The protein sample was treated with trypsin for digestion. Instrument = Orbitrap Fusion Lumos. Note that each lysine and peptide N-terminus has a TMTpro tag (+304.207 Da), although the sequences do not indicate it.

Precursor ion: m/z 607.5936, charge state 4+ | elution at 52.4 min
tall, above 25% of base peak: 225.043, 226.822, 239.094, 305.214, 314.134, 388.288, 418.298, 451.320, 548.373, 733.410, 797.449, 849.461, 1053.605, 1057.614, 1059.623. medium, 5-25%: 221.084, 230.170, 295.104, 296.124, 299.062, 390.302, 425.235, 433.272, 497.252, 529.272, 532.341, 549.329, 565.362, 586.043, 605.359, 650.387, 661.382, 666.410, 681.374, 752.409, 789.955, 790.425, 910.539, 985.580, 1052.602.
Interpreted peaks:
whole tag: 305.214
y5^2: 425.235
b1: 433.272
y1: 451.320
b2: 532.341
GDK internal: 605.359
b3: 661.382
y3: 681.374
b8^2: 733.410
y4: 752.409
b9^2: 789.955
b4: 790.425
y5: 849.461
Plausible peptides:
1. QVEEAGDKLPADDK | 0.99
Modified residues: only the fixed ones
Monoisotopic mass: 2426.3475 Da
Cleavages seen: 9 of 13
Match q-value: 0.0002
Measured neutral mass: 2426.345 Da